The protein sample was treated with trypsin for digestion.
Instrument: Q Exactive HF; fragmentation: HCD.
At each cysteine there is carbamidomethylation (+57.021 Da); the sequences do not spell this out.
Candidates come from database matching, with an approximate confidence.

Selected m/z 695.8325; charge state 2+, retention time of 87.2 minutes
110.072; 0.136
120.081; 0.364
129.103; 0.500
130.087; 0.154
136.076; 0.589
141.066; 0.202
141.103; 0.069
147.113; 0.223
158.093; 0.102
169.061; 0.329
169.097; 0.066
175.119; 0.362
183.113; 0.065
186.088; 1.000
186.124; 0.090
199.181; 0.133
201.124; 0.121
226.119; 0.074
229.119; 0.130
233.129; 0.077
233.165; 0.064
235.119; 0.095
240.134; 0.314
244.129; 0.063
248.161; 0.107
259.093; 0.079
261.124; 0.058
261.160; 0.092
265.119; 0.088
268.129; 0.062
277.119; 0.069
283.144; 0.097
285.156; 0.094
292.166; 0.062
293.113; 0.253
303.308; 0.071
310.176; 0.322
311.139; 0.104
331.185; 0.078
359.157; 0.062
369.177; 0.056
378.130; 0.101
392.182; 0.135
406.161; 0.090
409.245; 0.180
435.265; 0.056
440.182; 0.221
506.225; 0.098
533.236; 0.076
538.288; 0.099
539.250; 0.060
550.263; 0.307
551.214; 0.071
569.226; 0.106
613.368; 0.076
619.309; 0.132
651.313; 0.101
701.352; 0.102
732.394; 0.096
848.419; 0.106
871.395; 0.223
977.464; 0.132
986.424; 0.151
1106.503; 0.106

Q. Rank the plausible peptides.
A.
1. ANVEEFYEVYK (very strong, 99%)

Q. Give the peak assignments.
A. 186.088 = b2 | 136.076 = imm Y | 129.103 = y1-H2O | 120.081 = imm F | 169.061 = b2-NH3 | 310.176 = y2 | 293.113 = int YE | 147.113 = y1 | 440.182 = int EFY | 409.245 = y3 | 130.087 = y1-NH3 | 392.182 = int YEV | 977.464 = y7 | 229.119 = int VE | 201.124 = int VE-CO | 848.419 = y6 | 569.226 = int EEFY | 1106.503 = y8 | 311.139 = int FY | 701.352 = y5 | 158.093 = a2 | 651.313 = y10-H2O²⁺ | 538.288 = y4 | 283.144 = int FY-CO | 285.156 = b3 | 406.161 = int EEF | 265.119 = int YE-CO | 259.093 = int EE | 277.119 = int EF | 268.129 = b3-NH3 | 292.166 = y2-H2O | 539.250 = int FYEV

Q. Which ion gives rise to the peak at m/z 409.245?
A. Ion: y3. m/z: 409.245. Corresponds to the last 3 residues (VYK), charge 1+.

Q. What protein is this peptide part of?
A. Nucleoside diphosphate kinase homolog 7 (Nme7, Q9QXL8), residues 298 to 308.

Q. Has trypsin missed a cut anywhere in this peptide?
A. No, none.

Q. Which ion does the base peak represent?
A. m/z 186.088 is assigned as b2, that is, the first 2 residues (AN), charge 1+.